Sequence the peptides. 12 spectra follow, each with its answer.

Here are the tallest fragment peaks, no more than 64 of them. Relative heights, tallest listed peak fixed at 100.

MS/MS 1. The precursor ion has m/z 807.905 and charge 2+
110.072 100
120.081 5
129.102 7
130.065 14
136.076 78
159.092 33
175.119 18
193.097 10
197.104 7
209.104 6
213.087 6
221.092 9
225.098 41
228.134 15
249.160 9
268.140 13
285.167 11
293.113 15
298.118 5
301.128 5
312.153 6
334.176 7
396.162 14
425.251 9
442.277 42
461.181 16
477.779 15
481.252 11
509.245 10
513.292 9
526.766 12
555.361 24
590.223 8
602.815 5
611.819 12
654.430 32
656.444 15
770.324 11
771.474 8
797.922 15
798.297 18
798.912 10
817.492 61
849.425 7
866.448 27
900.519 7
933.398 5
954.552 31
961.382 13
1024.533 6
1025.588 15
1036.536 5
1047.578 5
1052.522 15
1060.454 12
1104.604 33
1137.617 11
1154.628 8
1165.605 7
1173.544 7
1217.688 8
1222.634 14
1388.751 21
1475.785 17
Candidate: (pyro)-QWYEAHYVLPLGR, 99%
Mods: cyclisation to pyroglutamate on the N-terminus; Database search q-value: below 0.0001
Identified fragments:
110.072 100 imm H
120.081 5 ?
129.102 7 ?
130.065 14 ?
136.076 78 imm Y
159.092 33 imm W
175.119 18 y1
193.097 10 ?
197.104 7 ?
209.104 6 internal-AH
213.087 6 ?
221.092 9 ?
225.098 41 ?
228.134 15 ?
249.160 9 ?
268.140 13 ?
285.167 11 ?
293.113 15 internal-YE
298.118 5 b2
301.128 5 internal-HY
312.153 6 ?
334.176 7 ?
396.162 14 ?
425.251 9 y4-NH3
442.277 42 y4
461.181 16 b3
477.779 15 y8++
481.252 11 ?
509.245 10 ?
513.292 9 y9++
526.766 12 ?
555.361 24 y5
590.223 8 b4
602.815 5 ?
611.819 12 ?
654.430 32 y6
656.444 15 ?
770.324 11 ?
771.474 8 ?
797.922 15 ?
798.297 18 ?
798.912 10 ?
817.492 61 y7
849.425 7 ?
866.448 27 ?
900.519 7 ?
933.398 5 ?
954.552 31 y8
961.382 13 b7
1024.533 6 ?
1025.588 15 y9
1036.536 5 ?
1047.578 5 ?
1052.522 15 ?
1060.454 12 b8
1104.604 33 ?
1137.617 11 ?
1154.628 8 y10
1165.605 7 ?
1173.544 7 b9
1217.688 8 ?
1222.634 14 ?
1388.751 21 ?
1475.785 17 ?

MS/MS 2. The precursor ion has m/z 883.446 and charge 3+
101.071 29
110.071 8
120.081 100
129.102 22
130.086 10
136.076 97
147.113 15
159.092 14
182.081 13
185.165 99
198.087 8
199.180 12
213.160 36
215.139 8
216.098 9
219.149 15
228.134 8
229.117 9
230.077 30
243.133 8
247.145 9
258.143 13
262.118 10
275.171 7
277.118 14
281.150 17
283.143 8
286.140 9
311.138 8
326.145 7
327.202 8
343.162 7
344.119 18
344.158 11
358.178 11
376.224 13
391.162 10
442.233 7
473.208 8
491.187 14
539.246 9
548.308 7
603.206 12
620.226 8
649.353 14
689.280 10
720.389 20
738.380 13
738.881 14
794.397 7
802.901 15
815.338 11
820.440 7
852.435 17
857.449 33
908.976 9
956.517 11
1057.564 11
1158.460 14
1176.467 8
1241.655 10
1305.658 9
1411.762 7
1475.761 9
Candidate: VINDNFEIVEGLM(ox)TTVHATTATQK, 99%
Mods: oxidation on M13; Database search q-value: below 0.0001
Identified fragments:
101.071 29 imm Q
110.071 8 imm H
120.081 100 imm F
129.102 22 y1-H2O
130.086 10 y1-NH3
136.076 97 ?
147.113 15 y1
159.092 14 ?
182.081 13 ?
185.165 99 a2
198.087 8 ?
199.180 12 ?
213.160 36 b2
215.139 8 internal-EI-CO
216.098 9 ?
219.149 15 ?
228.134 8 internal-IN
229.117 9 internal-VE
230.077 30 internal-ND
243.133 8 internal-EI
247.145 9 ?
258.143 13 y2-NH3
262.118 10 internal-NF
275.171 7 y2
277.118 14 internal-FE
281.150 17 ?
283.143 8 ?
286.140 9 internal-VEG
311.138 8 ?
326.145 7 ?
327.202 8 b3
343.162 7 internal-IND
344.119 18 internal-NDN
344.158 11 ?
358.178 11 ?
376.224 13 y3
391.162 10 internal-NFE
442.233 7 b4
473.208 8 ?
491.187 14 internal-NDNF
539.246 9 b5-NH3
548.308 7 y5
603.206 12 ?
620.226 8 ?
649.353 14 y6
689.280 10 ?
720.389 20 y7
738.380 13 y14++
738.881 14 y14++ 13C
794.397 7 ?
802.901 15 y15++
815.338 11 ?
820.440 7 y16-CH4SO++
852.435 17 y16++
857.449 33 y8
908.976 9 y17++
956.517 11 y9
1057.564 11 y10
1158.460 14 ?
1176.467 8 ?
1241.655 10 y12-CH4SO
1305.658 9 y12
1411.762 7 y14-CH4SO
1475.761 9 y14

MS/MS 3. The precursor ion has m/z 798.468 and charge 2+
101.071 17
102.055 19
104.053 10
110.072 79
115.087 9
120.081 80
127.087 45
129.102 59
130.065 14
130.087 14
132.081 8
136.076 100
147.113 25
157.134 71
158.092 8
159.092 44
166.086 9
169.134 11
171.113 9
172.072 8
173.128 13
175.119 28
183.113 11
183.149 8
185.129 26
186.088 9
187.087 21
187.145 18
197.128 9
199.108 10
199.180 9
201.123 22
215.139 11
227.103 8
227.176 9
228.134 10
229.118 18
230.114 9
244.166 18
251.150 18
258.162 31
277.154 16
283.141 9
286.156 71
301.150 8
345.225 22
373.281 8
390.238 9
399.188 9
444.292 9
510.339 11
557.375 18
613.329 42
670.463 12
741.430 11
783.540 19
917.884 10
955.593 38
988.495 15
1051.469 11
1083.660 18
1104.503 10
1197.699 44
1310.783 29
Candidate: VWINQGDIILVGLR, 99%
Mods: none; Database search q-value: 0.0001
Identified fragments:
101.071 17 imm Q
102.055 19 ?
104.053 10 ?
110.072 79 ?
115.087 9 ?
120.081 80 ?
127.087 45 ?
129.102 59 ?
130.065 14 ?
130.087 14 ?
132.081 8 ?
136.076 100 ?
147.113 25 ?
157.134 71 ?
158.092 8 y1-NH3
159.092 44 imm W
166.086 9 ?
169.134 11 ?
171.113 9 ?
172.072 8 ?
173.128 13 ?
175.119 28 y1
183.113 11 ?
183.149 8 ?
185.129 26 ?
186.088 9 ?
187.087 21 ?
187.145 18 ?
197.128 9 ?
199.108 10 ?
199.180 9 ?
201.123 22 ?
215.139 11 ?
227.103 8 ?
227.176 9 ?
228.134 10 ?
229.118 18 ?
230.114 9 ?
244.166 18 ?
251.150 18 ?
258.162 31 a2
277.154 16 ?
283.141 9 ?
286.156 71 b2
301.150 8 ?
345.225 22 y3
373.281 8 ?
390.238 9 ?
399.188 9 ?
444.292 9 y4
510.339 11 ?
557.375 18 y5
613.329 42 ?
670.463 12 y6
741.430 11 ?
783.540 19 y7
917.884 10 ?
955.593 38 y9
988.495 15 ?
1051.469 11 ?
1083.660 18 y10
1104.503 10 ?
1197.699 44 y11
1310.783 29 y12

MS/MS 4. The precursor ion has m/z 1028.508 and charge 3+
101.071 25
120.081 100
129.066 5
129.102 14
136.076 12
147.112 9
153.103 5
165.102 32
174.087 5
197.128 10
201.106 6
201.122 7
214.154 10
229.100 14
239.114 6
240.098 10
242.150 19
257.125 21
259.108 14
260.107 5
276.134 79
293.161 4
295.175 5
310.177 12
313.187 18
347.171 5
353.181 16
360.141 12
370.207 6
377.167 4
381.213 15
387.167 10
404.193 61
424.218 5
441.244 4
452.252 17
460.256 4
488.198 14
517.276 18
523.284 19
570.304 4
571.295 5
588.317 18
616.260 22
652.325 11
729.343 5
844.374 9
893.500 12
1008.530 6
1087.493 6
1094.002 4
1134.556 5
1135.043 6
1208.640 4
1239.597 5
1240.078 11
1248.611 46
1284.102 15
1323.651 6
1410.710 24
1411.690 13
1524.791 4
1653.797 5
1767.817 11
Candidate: FQQLAPMMQQIDEISDTVDKLEAAAYK, 99%
Mods: none; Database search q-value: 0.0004
Identified fragments:
101.071 25 imm Q
120.081 100 imm F
129.066 5 ?
129.102 14 y1-H2O
136.076 12 imm Y
147.112 9 y1
153.103 5 ?
165.102 32 ?
174.087 5 ?
197.128 10 ?
201.106 6 internal-PM-CO
201.122 7 internal-IS
214.154 10 internal-QL-CO
229.100 14 internal-PM
239.114 6 ?
240.098 10 ?
242.150 19 internal-QL
257.125 21 internal-QQ
259.108 14 b2-NH3
260.107 5 internal-MQ
276.134 79 b2
293.161 4 ?
295.175 5 ?
310.177 12 y2
313.187 18 internal-QLA
347.171 5 ?
353.181 16 ?
360.141 12 internal-PMM
370.207 6 internal-QQL
377.167 4 ?
381.213 15 y3
387.167 10 b3-NH3
404.193 61 b3
424.218 5 ?
441.244 4 internal-QQLA
452.252 17 y4
460.256 4 ?
488.198 14 internal-PMMQ
517.276 18 b4
523.284 19 y5
570.304 4 b5-H2O
571.295 5 b5-NH3
588.317 18 b5
616.260 22 internal-PMMQQ
652.325 11 y6
729.343 5 internal-PMMQQI
844.374 9 ?
893.500 12 y8
1008.530 6 y9
1087.493 6 ?
1094.002 4 ?
1134.556 5 y20++
1135.043 6 ?
1208.640 4 y11
1239.597 5 y22-H2O++
1240.078 11 y22-NH3++
1248.611 46 y22++
1284.102 15 y23++
1323.651 6 ?
1410.710 24 y13
1411.690 13 ?
1524.791 4 ?
1653.797 5 ?
1767.817 11 ?

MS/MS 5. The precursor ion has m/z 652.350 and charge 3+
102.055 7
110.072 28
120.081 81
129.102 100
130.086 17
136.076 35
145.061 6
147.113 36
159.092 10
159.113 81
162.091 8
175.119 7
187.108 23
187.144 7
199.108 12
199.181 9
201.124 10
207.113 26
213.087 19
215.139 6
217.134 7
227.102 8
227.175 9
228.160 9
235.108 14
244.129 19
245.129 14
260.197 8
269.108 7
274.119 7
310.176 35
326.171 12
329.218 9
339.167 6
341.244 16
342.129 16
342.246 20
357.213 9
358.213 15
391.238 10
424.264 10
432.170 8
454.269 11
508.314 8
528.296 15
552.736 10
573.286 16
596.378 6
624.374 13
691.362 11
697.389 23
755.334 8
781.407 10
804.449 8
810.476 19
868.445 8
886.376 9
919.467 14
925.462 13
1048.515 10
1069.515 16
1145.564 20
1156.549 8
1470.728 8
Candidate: SVGLKPDIPEDLYHMIK, 99%
Mods: none; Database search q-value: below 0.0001
Identified fragments:
102.055 7 imm E
110.072 28 imm H
120.081 81 ?
129.102 100 y1-H2O
130.086 17 y1-NH3
136.076 35 imm Y
145.061 6 ?
147.113 36 y1
159.092 10 ?
159.113 81 a2
162.091 8 ?
175.119 7 ?
187.108 23 b2
187.144 7 ?
199.108 12 ?
199.181 9 ?
201.124 10 ?
207.113 26 ?
213.087 19 ?
215.139 6 ?
217.134 7 ?
227.102 8 ?
227.175 9 ?
228.160 9 ?
235.108 14 ?
244.129 19 b3
245.129 14 ?
260.197 8 y2
269.108 7 ?
274.119 7 ?
310.176 35 ?
326.171 12 internal-PDI
329.218 9 a4
339.167 6 ?
341.244 16 ?
342.129 16 internal-PED
342.246 20 ?
357.213 9 b4
358.213 15 ?
391.238 10 y3
424.264 10 ?
432.170 8 internal-YHM
454.269 11 b9++
508.314 8 ?
528.296 15 y4
552.736 10 ?
573.286 16 y9++
596.378 6 ?
624.374 13 ?
691.362 11 y5
697.389 23 b7
755.334 8 internal-PEDLYH
781.407 10 ?
804.449 8 y6
810.476 19 b8
868.445 8 ?
886.376 9 ?
919.467 14 y7
925.462 13 ?
1048.515 10 y8
1069.515 16 ?
1145.564 20 y9
1156.549 8 ?
1470.728 8 y12

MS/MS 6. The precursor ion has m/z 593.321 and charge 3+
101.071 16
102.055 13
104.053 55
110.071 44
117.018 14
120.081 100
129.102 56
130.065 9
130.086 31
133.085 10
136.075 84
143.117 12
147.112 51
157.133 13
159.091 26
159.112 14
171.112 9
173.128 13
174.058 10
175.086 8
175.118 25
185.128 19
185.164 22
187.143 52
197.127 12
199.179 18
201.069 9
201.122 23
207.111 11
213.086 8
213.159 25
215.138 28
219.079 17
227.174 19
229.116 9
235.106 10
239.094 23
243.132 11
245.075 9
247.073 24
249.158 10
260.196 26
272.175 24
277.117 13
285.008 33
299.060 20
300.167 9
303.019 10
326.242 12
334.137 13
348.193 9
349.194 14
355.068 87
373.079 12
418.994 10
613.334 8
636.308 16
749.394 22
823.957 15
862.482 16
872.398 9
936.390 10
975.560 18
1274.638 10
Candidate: MDELQLFRGDTVILK, 90%
Mods: none; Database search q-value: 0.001
Identified fragments:
101.071 16 imm Q
102.055 13 imm E
104.053 55 imm M
110.071 44 ?
117.018 14 ?
120.081 100 imm F
129.102 56 y1-H2O
130.065 9 ?
130.086 31 y1-NH3
133.085 10 ?
136.075 84 ?
143.117 12 ?
147.112 51 y1
157.133 13 ?
159.091 26 ?
159.112 14 ?
171.112 9 ?
173.128 13 ?
174.058 10 ?
175.086 8 ?
175.118 25 ?
185.128 19 ?
185.164 22 ?
187.143 52 y3++
197.127 12 ?
199.179 18 ?
201.069 9 ?
201.122 23 ?
207.111 11 ?
213.086 8 ?
213.159 25 ?
215.138 28 ?
219.079 17 a2
227.174 19 ?
229.116 9 ?
235.106 10 ?
239.094 23 ?
243.132 11 ?
245.075 9 ?
247.073 24 b2
249.158 10 ?
260.196 26 y2
272.175 24 ?
277.117 13 ?
285.008 33 ?
299.060 20 ?
300.167 9 ?
303.019 10 ?
326.242 12 internal-VIL
334.137 13 ?
348.193 9 ?
349.194 14 ?
355.068 87 ?
373.079 12 ?
418.994 10 ?
613.334 8 ?
636.308 16 ?
749.394 22 ?
823.957 15 y14++
862.482 16 ?
872.398 9 ?
936.390 10 ?
975.560 18 ?
1274.638 10 ?

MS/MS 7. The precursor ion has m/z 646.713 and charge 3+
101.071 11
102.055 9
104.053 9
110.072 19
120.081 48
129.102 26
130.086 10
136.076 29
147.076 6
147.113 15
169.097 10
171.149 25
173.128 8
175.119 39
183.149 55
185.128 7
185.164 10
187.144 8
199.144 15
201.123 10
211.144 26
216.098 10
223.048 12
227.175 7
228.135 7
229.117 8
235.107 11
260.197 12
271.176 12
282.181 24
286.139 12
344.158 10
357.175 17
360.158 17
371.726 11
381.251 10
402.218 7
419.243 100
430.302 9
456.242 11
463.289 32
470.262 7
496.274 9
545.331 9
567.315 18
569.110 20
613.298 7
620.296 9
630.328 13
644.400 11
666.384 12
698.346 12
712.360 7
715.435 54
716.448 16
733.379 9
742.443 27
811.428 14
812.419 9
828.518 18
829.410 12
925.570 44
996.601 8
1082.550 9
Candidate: VVSQQSSLLAPIAVDAVLK, 99%
Mods: none; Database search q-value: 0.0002
Identified fragments:
101.071 11 imm Q
102.055 9 ?
104.053 9 ?
110.072 19 ?
120.081 48 ?
129.102 26 y1-H2O
130.086 10 y1-NH3
136.076 29 ?
147.076 6 ?
147.113 15 y1
169.097 10 ?
171.149 25 a2
173.128 8 ?
175.119 39 ?
183.149 55 ?
185.128 7 ?
185.164 10 ?
187.144 8 ?
199.144 15 b2
201.123 10 ?
211.144 26 ?
216.098 10 ?
223.048 12 ?
227.175 7 ?
228.135 7 ?
229.117 8 ?
235.107 11 ?
260.197 12 y2
271.176 12 ?
282.181 24 internal-LAP
286.139 12 internal-AVD
344.158 10 internal-SQQ
357.175 17 internal-AVDA
360.158 17 ?
371.726 11 ?
381.251 10 internal-PIAV
402.218 7 ?
419.243 100 ?
430.302 9 y4
456.242 11 ?
463.289 32 y9++
470.262 7 ?
496.274 9 internal-PIAVD
545.331 9 y5
567.315 18 internal-PIAVDA
569.110 20 ?
613.298 7 ?
620.296 9 ?
630.328 13 ?
644.400 11 y6
666.384 12 ?
698.346 12 b7-H2O
712.360 7 ?
715.435 54 y7
716.448 16 ?
733.379 9 ?
742.443 27 ?
811.428 14 b8-H2O
812.419 9 b8-NH3
828.518 18 y8
829.410 12 ?
925.570 44 y9
996.601 8 y10
1082.550 9 ?

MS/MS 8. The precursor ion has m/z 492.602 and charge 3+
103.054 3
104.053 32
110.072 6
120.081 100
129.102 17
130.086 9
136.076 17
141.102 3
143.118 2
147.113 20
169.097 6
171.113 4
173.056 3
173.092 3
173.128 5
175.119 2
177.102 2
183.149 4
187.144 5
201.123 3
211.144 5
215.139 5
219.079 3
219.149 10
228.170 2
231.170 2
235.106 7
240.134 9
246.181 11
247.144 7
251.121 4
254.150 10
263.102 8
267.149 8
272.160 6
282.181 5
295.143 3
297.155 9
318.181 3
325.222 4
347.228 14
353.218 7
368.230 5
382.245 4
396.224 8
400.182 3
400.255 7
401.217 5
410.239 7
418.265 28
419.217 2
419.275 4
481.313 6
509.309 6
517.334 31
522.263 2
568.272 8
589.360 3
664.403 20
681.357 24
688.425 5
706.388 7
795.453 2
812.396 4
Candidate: LPAAGVGDMFVATVK, 99%
Mods: none; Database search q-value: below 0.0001
Identified fragments:
103.054 3 ?
104.053 32 imm M
110.072 6 ?
120.081 100 imm F
129.102 17 y1-H2O
130.086 9 y1-NH3
136.076 17 ?
141.102 3 internal-PA-CO
143.118 2 internal-VA-CO
147.113 20 y1
169.097 6 internal-PA
171.113 4 internal-VA
173.056 3 internal-GD
173.092 3 internal-AT
173.128 5 ?
175.119 2 ?
177.102 2 ?
183.149 4 a2
187.144 5 ?
201.123 3 y4-NH3++
211.144 5 b2
215.139 5 ?
219.079 3 ?
219.149 10 internal-FV-CO
228.170 2 y2-H2O
231.170 2 ?
235.106 7 ?
240.134 9 internal-PAA
246.181 11 y2
247.144 7 internal-FV
251.121 4 ?
254.150 10 internal-VAT-H2O
263.102 8 ?
267.149 8 ?
272.160 6 internal-VAT
282.181 5 b3
295.143 3 ?
297.155 9 internal-PAAG
318.181 3 internal-FVA
325.222 4 a4
347.228 14 y3
353.218 7 b4
368.230 5 ?
382.245 4 a5
396.224 8 internal-PAAGV
400.182 3 ?
400.255 7 y4-H2O
401.217 5 ?
410.239 7 b5
418.265 28 y4
419.217 2 ?
419.275 4 ?
481.313 6 a6
509.309 6 b6
517.334 31 y5
522.263 2 ?
568.272 8 ?
589.360 3 ?
664.403 20 y6
681.357 24 b8
688.425 5 ?
706.388 7 ?
795.453 2 ?
812.396 4 b9

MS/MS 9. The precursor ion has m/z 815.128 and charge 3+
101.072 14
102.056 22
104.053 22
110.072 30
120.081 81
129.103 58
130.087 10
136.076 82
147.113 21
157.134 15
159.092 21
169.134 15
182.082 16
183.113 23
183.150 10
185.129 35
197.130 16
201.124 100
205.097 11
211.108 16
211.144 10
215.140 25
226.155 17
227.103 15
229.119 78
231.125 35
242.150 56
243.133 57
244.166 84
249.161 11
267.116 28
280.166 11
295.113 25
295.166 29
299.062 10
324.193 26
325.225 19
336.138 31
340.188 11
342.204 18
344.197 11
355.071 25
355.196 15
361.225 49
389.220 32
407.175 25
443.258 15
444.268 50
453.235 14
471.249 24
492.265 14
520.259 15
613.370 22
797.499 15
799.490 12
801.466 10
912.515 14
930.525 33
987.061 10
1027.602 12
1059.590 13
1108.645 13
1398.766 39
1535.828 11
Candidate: EVIELPVKHPELFDALGIAQPK, 99%
Mods: none; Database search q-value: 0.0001
Identified fragments:
101.072 14 imm Q
102.056 22 a1
104.053 22 ?
110.072 30 imm H
120.081 81 imm F
129.103 58 y1-H2O
130.087 10 y1-NH3
136.076 82 ?
147.113 21 y1
157.134 15 internal-AL-CO
159.092 21 ?
169.134 15 internal-PV-CO
182.082 16 ?
183.113 23 ?
183.150 10 internal-LP-CO
185.129 35 internal-AL
197.130 16 internal-PV
201.124 100 a2
205.097 11 ?
211.108 16 b2-H2O
211.144 10 internal-LP
215.140 25 internal-IE-CO
226.155 17 y2-H2O
227.103 15 internal-PE
229.119 78 b2
231.125 35 ?
242.150 56 internal-ALG
243.133 57 internal-IE
244.166 84 y2
249.161 11 ?
267.116 28 ?
280.166 11 ?
295.113 25 ?
295.166 29 ?
299.062 10 ?
324.193 26 b3-H2O
325.225 19 internal-PVK
336.138 31 ?
340.188 11 internal-ELP
342.204 18 b3
344.197 11 ?
355.071 25 ?
355.196 15 y3-NH3
361.225 49 ?
389.220 32 ?
407.175 25 ?
443.258 15 y4
444.268 50 ?
453.235 14 b4-H2O
471.249 24 b4
492.265 14 ?
520.259 15 ?
613.370 22 y6
797.499 15 y8
799.490 12 ?
801.466 10 ?
912.515 14 y9
930.525 33 y17++
987.061 10 y18++
1027.602 12 b9-H2O
1059.590 13 y10
1108.645 13 ?
1398.766 39 y13
1535.828 11 y14

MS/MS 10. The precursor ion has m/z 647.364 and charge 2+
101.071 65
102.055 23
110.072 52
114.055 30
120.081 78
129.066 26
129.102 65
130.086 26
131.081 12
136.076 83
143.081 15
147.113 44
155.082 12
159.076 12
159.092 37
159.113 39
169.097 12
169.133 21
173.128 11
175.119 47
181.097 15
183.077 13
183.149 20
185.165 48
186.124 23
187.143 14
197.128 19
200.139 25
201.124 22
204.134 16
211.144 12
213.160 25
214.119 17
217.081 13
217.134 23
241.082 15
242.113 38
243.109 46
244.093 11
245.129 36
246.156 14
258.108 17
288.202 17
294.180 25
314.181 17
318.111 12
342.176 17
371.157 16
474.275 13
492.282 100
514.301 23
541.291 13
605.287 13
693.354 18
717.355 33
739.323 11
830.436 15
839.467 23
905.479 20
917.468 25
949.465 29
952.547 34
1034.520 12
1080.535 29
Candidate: GANVLEELHAIK, 99%
Mods: none; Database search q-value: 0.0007
Identified fragments:
101.071 65 a2
102.055 23 imm E
110.072 52 imm H
114.055 30 ?
120.081 78 ?
129.066 26 b2
129.102 65 y1-H2O
130.086 26 y1-NH3
131.081 12 ?
136.076 83 ?
143.081 15 ?
147.113 44 y1
155.082 12 ?
159.076 12 ?
159.092 37 ?
159.113 39 ?
169.097 12 ?
169.133 21 ?
173.128 11 ?
175.119 47 ?
181.097 15 ?
183.077 13 ?
183.149 20 ?
185.165 48 ?
186.124 23 ?
187.143 14 ?
197.128 19 ?
200.139 25 ?
201.124 22 ?
204.134 16 ?
211.144 12 ?
213.160 25 ?
214.119 17 ?
217.081 13 ?
217.134 23 ?
241.082 15 ?
242.113 38 ?
243.109 46 b3
244.093 11 ?
245.129 36 ?
246.156 14 ?
258.108 17 ?
288.202 17 ?
294.180 25 ?
314.181 17 a4
318.111 12 ?
342.176 17 b4
371.157 16 ?
474.275 13 ?
492.282 100 ?
514.301 23 ?
541.291 13 ?
605.287 13 ?
693.354 18 ?
717.355 33 ?
739.323 11 ?
830.436 15 ?
839.467 23 y7
905.479 20 ?
917.468 25 ?
949.465 29 ?
952.547 34 y8
1034.520 12 b10
1080.535 29 ?

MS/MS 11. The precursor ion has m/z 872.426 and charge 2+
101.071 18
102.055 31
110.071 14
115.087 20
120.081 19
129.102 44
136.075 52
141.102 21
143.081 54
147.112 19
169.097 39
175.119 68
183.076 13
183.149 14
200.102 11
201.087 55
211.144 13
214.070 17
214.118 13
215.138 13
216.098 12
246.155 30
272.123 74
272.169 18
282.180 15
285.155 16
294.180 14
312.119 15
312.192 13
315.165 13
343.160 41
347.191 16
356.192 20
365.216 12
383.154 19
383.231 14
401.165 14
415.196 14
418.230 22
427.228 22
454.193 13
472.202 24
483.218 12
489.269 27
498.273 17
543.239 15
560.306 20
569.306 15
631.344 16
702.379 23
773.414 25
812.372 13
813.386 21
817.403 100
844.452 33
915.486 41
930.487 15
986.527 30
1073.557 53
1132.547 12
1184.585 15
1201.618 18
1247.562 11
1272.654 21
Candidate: AAEAEAQSAAAAAAAAAAEK, 99%
Mods: none; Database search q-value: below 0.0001
Identified fragments:
101.071 18 imm Q
102.055 31 imm E
110.071 14 ?
115.087 20 a2
120.081 19 ?
129.102 44 y1-H2O
136.075 52 ?
141.102 21 ?
143.081 54 b2
147.112 19 y1
169.097 39 ?
175.119 68 ?
183.076 13 ?
183.149 14 ?
200.102 11 ?
201.087 55 ?
211.144 13 ?
214.070 17 ?
214.118 13 internal-AAA
215.138 13 ?
216.098 12 ?
246.155 30 ?
272.123 74 b3
272.169 18 ?
282.180 15 ?
285.155 16 internal-AAAA
294.180 14 ?
312.119 15 ?
312.192 13 ?
315.165 13 a4
343.160 41 b4
347.191 16 y3
356.192 20 ?
365.216 12 ?
383.154 19 ?
383.231 14 ?
401.165 14 internal-AEAE
415.196 14 ?
418.230 22 y4
427.228 22 ?
454.193 13 b5-H2O
472.202 24 b5
483.218 12 ?
489.269 27 y5
498.273 17 ?
543.239 15 b6
560.306 20 y6
569.306 15 ?
631.344 16 y7
702.379 23 y8
773.414 25 y9
812.372 13 ?
813.386 21 ?
817.403 100 ?
844.452 33 y10
915.486 41 y11
930.487 15 ?
986.527 30 y12
1073.557 53 y13
1132.547 12 ?
1184.585 15 y14-NH3
1201.618 18 y14
1247.562 11 ?
1272.654 21 y15

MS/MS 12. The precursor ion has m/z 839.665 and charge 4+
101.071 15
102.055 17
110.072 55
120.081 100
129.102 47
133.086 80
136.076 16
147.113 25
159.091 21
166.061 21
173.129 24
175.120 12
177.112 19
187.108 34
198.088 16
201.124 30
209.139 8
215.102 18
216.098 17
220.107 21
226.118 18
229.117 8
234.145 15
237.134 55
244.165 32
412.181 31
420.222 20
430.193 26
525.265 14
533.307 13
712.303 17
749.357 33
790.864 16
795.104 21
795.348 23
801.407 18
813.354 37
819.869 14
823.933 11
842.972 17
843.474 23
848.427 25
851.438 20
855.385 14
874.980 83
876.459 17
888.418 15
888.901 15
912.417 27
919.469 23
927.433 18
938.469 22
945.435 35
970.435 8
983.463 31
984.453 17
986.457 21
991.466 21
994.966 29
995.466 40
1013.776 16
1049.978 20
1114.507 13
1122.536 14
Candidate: EKM(ox)DLIDLEDDKIDAEVLASLAVTM(ox)ENFR, 90%
Mods: oxidation on M3 and oxidation on M25; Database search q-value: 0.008
Identified fragments:
101.071 15 ?
102.055 17 a1
110.072 55 ?
120.081 100 imm F
129.102 47 ?
133.086 80 ?
136.076 16 ?
147.113 25 ?
159.091 21 ?
166.061 21 ?
173.129 24 ?
175.120 12 y1
177.112 19 ?
187.108 34 ?
198.088 16 ?
201.124 30 ?
209.139 8 ?
215.102 18 ?
216.098 17 ?
220.107 21 ?
226.118 18 ?
229.117 8 ?
234.145 15 ?
237.134 55 ?
244.165 32 ?
412.181 31 ?
420.222 20 ?
430.193 26 ?
525.265 14 ?
533.307 13 ?
712.303 17 y5
749.357 33 y6-CH4SO
790.864 16 ?
795.104 21 ?
795.348 23 y6-H2O
801.407 18 ?
813.354 37 y6
819.869 14 ?
823.933 11 ?
842.972 17 ?
843.474 23 ?
848.427 25 b23+++
851.438 20 ?
855.385 14 ?
874.980 83 ?
876.459 17 ?
888.418 15 ?
888.901 15 ?
912.417 27 y7
919.469 23 ?
927.433 18 ?
938.469 22 ?
945.435 35 b16++
970.435 8 ?
983.463 31 y8
984.453 17 ?
986.457 21 b17-NH3++
991.466 21 ?
994.966 29 b17++
995.466 40 b17++ 13C
1013.776 16 ?
1049.978 20 ?
1114.507 13 ?
1122.536 14 ?

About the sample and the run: This sample is of Drosophila melanogaster origin. The proteins were cleaved with trypsin. The spectra come from Q Exactive, and fragmentation was by HCD.